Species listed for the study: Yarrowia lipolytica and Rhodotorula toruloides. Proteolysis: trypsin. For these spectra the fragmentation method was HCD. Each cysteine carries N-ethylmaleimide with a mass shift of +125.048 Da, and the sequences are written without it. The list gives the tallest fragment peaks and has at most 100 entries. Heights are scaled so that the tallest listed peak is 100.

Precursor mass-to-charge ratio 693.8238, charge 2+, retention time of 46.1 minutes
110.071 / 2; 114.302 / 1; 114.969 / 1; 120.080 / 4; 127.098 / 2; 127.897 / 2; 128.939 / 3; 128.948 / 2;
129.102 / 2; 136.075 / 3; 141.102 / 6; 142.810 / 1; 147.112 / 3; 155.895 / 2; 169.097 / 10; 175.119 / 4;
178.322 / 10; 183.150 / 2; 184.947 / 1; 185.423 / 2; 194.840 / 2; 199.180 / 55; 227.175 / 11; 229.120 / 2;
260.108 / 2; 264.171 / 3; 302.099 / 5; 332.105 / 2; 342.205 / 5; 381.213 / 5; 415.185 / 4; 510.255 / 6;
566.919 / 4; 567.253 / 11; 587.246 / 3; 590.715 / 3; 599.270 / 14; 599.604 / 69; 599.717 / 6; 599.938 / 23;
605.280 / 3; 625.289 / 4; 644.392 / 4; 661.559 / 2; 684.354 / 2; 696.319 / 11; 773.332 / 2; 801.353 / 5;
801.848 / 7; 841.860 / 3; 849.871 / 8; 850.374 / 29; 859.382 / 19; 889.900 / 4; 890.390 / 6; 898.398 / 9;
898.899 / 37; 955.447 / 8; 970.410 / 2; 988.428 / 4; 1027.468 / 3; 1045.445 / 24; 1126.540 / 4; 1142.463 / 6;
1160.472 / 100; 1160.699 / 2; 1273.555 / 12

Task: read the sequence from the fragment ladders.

Given a precursor m/z of 693.8238 and a charge of 2+, the neutral mass equals 1385.633 Da.

The y series is read from the C-terminus and starts from water plus a proton (19.018):
y1 147.112: +128.094 = K
y3 381.213: +234.101 = a gap that may be A + Y, or F + S, or H + P (this step gives no order)
y4 510.255: +129.042 = E
y ion 696.319: +186.064 = a gap that may be W, or A + D, or E + G (this step gives no order)
y ion 859.382: +163.063 = Y
y ion 988.428: +129.046 = E
y ion 1045.445: +57.017 = G
y ion 1160.472: +115.027 = D
y ion 1273.555: +113.083 = L/I
From: last y ion; to: whole peptide (MH+); difference: 113.09 = L/I

b series from the N-terminal end, starting value H+ (1.007):
b2 227.175: +226.168 = a mass that would fit L/I + L/I
b3 342.205: +115.030 = D

That gives LLDGEY[186.064]E[234.101]K; these steps do not settle the rest. Any L could be I.

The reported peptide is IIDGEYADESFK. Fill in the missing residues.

The gap of 186.064 is AD, calculated 186.064.
The gap of 234.101 is SF, calculated 234.100.
The peptide's calculated mass is 1385.635 Da.

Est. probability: 99%
Matched peaks:
1160.472  y10
199.180  a2
1045.445  y9
859.382  y7
1273.555  y11
227.175  b2
696.319  y6
510.255  y4
1142.463  y10-H2O
302.099  int(DGE)
381.213  y3
342.205  b3
988.428  y8
415.185  int(IDGE)
120.080  imm F
136.075  imm Y
147.112  y1
970.410  y8-H2O
129.102  y1-H2O
229.120  int(ID)